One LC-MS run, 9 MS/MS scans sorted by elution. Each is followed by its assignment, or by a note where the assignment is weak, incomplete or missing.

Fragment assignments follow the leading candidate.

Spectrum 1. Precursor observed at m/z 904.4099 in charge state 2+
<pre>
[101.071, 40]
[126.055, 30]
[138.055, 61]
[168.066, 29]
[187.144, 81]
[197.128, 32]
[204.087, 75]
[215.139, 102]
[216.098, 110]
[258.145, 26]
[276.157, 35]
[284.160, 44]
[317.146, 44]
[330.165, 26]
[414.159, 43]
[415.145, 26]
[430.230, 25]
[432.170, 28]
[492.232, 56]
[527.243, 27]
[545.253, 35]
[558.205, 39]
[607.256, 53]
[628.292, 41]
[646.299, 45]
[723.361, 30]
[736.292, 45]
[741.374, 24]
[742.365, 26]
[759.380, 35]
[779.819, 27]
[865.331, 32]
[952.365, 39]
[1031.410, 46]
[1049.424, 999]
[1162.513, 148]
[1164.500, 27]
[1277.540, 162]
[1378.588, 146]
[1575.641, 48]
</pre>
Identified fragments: 101.07: immonium Q; 187.14: a2; 197.13: b2-H2O; 215.14: b2; 216.10: int(SQ); 258.15: y2-H2O; 276.16: y2; 284.16: b3-H2O; 317.15: int(TSQ); 330.17: int(TDL); 430.23: b4; 432.17: int(SQTD); 492.23: y4; 558.21: int(PSEED); 607.26: y5; 628.29: b6-H2O; 646.30: b6; 736.29: y6; 741.37: b7-H2O; 742.37: b7-NH3; 759.38: b7; 865.33: y7; 952.37: y8; 1031.41: y9-H2O; 1049.42: y9; 1162.51: y10; 1277.54: y11; 1378.59: y12; 1575.64: y14-H2O
Proposed peptide: LTSQTDLPSEEDSEEK
Posterior probability: 99%
Molecular formula: C73H118N18O35
Monoisotopic mass: 1806.8007 Da

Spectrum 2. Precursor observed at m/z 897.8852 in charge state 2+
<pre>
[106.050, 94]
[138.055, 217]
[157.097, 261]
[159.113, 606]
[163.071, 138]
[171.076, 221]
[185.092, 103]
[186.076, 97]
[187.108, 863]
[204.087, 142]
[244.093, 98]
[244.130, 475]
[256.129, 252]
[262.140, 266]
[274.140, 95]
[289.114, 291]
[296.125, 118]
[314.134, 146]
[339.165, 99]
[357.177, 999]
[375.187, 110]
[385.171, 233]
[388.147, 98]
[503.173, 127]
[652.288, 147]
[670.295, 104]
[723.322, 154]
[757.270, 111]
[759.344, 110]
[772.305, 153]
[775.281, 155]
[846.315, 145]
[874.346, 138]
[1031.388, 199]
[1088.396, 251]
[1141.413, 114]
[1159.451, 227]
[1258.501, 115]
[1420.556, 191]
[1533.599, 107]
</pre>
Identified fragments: 106.05: y1; 157.10: int(VG); 159.11: a2; 163.07: y2; 185.09: int(PS); 187.11: b2; 244.09: int(QD); 244.13: y3-H2O; 256.13: b3-H2O; 262.14: y3; 274.14: b3; 296.13: int(PSE-H2O); 314.13: int(PSE); 357.18: b4-H2O; 375.19: b4; 385.17: int(PSEA); 388.15: int(GSQD); 874.35: y10-H2O
Proposed peptide: SVSTPSEAGSQDSGDGAVGS
Posterior probability: 90%
Molecular formula: C69H111N21O35
Monoisotopic mass: 1793.7551 Da

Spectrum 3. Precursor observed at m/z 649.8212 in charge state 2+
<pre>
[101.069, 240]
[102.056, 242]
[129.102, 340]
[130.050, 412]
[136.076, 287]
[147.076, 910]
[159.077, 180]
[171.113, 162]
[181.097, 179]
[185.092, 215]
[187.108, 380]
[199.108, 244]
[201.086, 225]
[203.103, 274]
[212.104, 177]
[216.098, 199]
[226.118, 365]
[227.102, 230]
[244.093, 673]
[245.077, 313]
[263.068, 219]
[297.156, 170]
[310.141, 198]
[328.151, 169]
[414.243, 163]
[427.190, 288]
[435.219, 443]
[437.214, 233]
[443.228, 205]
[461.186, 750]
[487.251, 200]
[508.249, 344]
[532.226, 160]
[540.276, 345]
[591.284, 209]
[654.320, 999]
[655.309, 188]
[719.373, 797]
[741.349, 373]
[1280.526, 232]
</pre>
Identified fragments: 101.07: immonium Q; 130.05: y1-NH3; 147.08: y1; 159.08: b2; 201.09: y2-NH3; 212.10: int(PGG); 216.10: b3; 297.16: int(PQA); 427.19: b6-H2O; 437.21: int(PGGPQ); 443.23: y4; 508.25: int(PGGPQA); 540.28: b7-H2O; 654.32: y7; 741.35: y8
Proposed peptide: TGGTGALSPGGPQAQ
Posterior probability: 90%
Molecular formula: C53H87N17O21
Monoisotopic mass: 1297.6262 Da

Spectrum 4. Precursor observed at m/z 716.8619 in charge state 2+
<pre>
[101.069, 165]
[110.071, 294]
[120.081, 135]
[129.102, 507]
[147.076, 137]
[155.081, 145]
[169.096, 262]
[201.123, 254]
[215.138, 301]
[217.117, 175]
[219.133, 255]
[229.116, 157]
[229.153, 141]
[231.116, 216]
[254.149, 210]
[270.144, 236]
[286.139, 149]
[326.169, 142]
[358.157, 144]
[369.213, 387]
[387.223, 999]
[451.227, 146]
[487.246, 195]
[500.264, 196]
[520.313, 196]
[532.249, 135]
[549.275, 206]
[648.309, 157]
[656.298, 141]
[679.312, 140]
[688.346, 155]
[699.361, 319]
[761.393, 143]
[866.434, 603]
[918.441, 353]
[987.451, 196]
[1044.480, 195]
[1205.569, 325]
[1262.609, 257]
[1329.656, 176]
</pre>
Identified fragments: 101.07: immonium Q; 110.07: immonium H; 201.12: y2-H2O; 219.13: y2; 326.17: int(PID); 549.28: b7-H2O; 648.31: int(PIDANH); 656.30: y6; 688.35: y14 2+; 866.43: y8; 1262.61: y13
Proposed peptide: GLGPGGQPIDANHLS
Posterior probability: 90%
Molecular formula: C61H97N19O21
Monoisotopic mass: 1431.7106 Da

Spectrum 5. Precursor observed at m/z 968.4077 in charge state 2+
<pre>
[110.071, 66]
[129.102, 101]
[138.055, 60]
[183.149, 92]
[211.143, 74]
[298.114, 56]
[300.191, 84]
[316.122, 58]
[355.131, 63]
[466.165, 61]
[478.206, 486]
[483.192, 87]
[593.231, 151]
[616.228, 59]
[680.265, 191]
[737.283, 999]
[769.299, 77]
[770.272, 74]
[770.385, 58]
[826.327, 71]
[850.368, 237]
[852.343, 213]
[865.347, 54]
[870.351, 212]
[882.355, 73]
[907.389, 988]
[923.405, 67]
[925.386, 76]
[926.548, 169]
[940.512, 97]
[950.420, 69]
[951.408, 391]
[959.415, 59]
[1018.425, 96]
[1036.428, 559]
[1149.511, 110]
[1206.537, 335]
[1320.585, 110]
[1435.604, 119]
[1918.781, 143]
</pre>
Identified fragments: 298.11: b5-H2O; 316.12: b5; 355.13: b6-H2O; 478.21: y4; 483.19: b7-H2O; 593.23: y5; 616.23: b8; 680.27: y6; 737.28: y7; 770.27: b10-NH3; 850.37: y8; 907.39: y9; 1018.43: y10-H2O; 1036.43: y10; 1149.51: y11; 1206.54: y12; 1320.59: y13; 1435.60: y14
Proposed peptide: GGGGSGQDNGLEGLGSDGRDM
Posterior probability: 99%
Molecular formula: C73H118N26O34S
Monoisotopic mass: 1934.8024 Da

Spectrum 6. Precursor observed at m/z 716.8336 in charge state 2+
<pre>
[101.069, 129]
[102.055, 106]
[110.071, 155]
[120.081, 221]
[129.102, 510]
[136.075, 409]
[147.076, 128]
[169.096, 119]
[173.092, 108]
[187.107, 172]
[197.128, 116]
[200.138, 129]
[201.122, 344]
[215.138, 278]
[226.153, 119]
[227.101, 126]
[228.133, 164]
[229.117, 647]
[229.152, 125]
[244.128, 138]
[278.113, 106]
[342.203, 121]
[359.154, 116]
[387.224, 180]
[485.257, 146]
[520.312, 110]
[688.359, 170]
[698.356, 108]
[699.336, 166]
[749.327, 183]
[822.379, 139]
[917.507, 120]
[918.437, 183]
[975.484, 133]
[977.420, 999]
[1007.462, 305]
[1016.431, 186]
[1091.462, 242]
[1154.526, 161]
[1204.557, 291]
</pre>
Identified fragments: 102.06: immonium E; 129.10: y1-H2O; 187.11: y2-NH3; 201.12: a2; 229.12: b2; 342.20: b3; 749.33: y7; 977.42: y9; 1091.46: y10; 1204.56: y11
Proposed peptide: VEINPMVEDSDGK
Posterior probability: 90%
Molecular formula: C59H97N15O24S
Monoisotopic mass: 1431.6552 Da

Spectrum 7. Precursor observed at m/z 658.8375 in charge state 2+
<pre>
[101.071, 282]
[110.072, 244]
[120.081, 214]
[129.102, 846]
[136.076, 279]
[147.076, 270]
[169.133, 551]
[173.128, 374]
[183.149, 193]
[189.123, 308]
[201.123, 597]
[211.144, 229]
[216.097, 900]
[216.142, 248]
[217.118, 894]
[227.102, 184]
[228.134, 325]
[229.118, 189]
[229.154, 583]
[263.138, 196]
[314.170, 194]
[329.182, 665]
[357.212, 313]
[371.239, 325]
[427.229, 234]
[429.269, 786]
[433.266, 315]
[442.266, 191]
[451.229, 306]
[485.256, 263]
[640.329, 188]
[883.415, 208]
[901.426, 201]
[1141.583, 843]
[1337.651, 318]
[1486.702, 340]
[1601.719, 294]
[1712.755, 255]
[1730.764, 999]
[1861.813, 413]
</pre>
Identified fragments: 101.07: immonium Q; 189.12: y2; 216.10: b2; 329.18: b3; 442.27: b4; 883.42: b8-H2O; 901.43: b8
Proposed peptide: SQLLQEDSLNVA
Posterior probability: 90%
Molecular formula: C55H93N15O22
Monoisotopic mass: 1315.6620 Da

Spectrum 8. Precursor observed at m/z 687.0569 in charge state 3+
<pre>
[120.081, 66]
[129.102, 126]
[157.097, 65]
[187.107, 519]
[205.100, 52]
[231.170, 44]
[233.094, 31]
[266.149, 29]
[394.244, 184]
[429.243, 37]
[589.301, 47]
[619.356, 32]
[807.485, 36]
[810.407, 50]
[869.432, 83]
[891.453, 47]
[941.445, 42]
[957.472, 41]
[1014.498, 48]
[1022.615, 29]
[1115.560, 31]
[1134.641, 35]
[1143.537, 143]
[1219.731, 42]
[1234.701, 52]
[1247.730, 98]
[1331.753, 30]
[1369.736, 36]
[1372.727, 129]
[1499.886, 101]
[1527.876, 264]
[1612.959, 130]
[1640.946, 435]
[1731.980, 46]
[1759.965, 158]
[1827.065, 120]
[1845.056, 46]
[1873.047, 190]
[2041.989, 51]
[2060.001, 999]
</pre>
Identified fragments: 187.11: y2; 205.10: a2; 233.09: b2; 266.15: int(PPA); 394.24: int(PPAK); 619.36: int(PPAKPQ); 1369.74: b13; 1759.97: b17; 1827.07: y18; 1845.06: a18; 1873.05: b18
Proposed peptide: TMPPAKPQPPARPPPPVLPA
Posterior probability: 60%

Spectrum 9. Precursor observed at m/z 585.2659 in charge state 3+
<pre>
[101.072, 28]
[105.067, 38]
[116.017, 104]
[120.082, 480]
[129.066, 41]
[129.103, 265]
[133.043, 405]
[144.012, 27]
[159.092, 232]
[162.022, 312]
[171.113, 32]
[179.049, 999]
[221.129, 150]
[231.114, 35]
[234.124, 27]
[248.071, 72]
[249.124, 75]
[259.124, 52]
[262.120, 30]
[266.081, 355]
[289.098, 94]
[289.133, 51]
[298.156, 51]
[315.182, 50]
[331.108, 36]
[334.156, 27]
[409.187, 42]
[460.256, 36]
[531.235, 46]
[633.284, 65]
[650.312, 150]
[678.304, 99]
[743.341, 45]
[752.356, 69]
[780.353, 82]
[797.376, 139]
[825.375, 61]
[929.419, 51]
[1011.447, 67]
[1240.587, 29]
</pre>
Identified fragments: 101.07: a2; 120.08: immonium F; 129.07: b2; 133.04: immonium C(cam); 159.09: immonium W; 179.05: y1; 221.13: int(TF-CO); 231.11: int(TF-H2O); 234.12: int(NF-CO); 248.07: y2-H2O; 249.12: int(TF); 262.12: int(NF); 266.08: y2; 289.10: b3; 289.13: int(C[Carbamidomethyl]K); 315.18: int(WK); 334.16: int(FW); 409.19: int(NFF); 531.24: b5; 650.31: a6; 678.30: b6; 743.34: y6; 797.38: a7; 825.38: b7; 929.42: y7; 1011.45: b8; 1240.59: b10
Proposed peptide: AGC[Carbamidomethyl]KNFFWKTFTSC[Carbamidomethyl]
Posterior probability: 99%
Molecular formula: C80H112N20O21S2
Monoisotopic mass: 1752.7752 Da

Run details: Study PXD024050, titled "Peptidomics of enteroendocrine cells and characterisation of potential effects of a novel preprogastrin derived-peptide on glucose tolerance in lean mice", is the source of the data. Species sampled: Mus musculus. Peptidomics of mouse enteroendocrine cells (FACS-purified NeuroD1/YFP-positive cells), gastrointestinal tissue and primary intestinal culture supernatants to identify novel gut-derived peptides. Designs include regional comparison along the gut, basal versus forskolin/IBMX/glucose-stimulated secretion, and lean versus high fat diet-fed mice. Selected candidate peptides were then tested in vivo for effects on glucose tolerance. Digestion enzyme: none used. The experiment used Q Exactive as its mass spectrometer.